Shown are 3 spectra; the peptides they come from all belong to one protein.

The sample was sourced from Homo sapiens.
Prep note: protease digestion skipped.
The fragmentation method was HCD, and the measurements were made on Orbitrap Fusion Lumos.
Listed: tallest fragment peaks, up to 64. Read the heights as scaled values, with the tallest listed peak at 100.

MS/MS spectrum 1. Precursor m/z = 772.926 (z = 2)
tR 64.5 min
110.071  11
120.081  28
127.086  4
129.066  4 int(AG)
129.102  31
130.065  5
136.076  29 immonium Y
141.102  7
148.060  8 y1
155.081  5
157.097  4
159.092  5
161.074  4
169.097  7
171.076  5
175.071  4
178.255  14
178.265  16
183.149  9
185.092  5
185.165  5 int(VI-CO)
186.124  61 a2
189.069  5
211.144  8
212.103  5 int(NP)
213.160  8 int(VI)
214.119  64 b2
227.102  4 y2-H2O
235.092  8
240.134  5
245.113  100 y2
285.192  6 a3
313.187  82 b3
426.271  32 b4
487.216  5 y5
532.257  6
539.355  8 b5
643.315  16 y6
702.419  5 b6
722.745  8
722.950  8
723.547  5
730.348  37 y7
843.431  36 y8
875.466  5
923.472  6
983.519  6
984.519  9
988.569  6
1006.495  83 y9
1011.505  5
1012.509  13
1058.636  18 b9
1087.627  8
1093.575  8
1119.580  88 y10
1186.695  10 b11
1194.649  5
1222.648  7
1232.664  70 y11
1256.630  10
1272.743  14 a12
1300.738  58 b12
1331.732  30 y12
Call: NVVIIYLSRAGNPE
Assignment confidence: 99%
Alternatives: -

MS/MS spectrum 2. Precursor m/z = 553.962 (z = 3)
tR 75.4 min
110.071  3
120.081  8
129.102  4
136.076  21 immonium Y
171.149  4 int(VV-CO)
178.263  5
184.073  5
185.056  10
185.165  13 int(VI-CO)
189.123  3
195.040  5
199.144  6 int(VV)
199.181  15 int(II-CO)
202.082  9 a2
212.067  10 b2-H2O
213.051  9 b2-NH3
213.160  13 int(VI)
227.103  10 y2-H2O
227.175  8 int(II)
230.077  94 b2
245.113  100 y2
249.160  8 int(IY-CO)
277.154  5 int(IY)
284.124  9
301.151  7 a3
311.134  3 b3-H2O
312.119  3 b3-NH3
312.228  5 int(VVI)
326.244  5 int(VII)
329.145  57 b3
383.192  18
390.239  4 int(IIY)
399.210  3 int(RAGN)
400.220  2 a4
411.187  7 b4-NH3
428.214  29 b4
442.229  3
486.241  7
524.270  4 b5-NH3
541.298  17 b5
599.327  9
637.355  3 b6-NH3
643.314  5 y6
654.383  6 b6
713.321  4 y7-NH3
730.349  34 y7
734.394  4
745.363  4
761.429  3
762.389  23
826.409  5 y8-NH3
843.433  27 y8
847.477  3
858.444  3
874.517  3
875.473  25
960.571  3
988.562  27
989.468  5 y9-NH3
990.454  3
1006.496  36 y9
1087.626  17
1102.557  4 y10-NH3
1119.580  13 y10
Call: DNVVIIYLSRAGNPE
Assignment confidence: 99%
Alternatives: -

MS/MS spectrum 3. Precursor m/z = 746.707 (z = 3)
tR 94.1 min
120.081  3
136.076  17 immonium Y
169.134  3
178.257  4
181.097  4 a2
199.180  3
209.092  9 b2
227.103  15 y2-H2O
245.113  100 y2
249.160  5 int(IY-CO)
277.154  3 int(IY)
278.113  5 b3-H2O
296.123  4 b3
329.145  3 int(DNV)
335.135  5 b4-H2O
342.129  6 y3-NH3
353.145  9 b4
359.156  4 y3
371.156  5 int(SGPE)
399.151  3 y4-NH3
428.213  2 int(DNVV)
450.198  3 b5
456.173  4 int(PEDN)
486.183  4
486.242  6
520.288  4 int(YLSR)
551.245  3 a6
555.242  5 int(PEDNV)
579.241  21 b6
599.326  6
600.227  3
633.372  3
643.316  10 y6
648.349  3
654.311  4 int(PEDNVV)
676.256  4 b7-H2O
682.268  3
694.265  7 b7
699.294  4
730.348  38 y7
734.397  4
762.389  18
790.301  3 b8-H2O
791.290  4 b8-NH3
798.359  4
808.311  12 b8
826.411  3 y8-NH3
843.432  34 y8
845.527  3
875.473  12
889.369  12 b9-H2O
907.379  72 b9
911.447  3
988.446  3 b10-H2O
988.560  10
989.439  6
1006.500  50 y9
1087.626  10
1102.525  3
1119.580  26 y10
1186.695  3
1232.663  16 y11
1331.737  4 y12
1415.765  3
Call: (pyro)-QPSGPEDNVVIIYLSRAGNPE
Assignment confidence: 99%
Alternatives: -

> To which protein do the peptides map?
Immunoglobulin superfamily containing leucine-rich repeat protein (ISLR, O14498).

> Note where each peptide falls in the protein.
QPSGPEDNVVIIYLSRAGNPE (377-397), DNVVIIYLSRAGNPE (383-397), NVVIIYLSRAGNPE (384-397).

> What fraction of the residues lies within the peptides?
That is 21 of 428 residues, so 5%.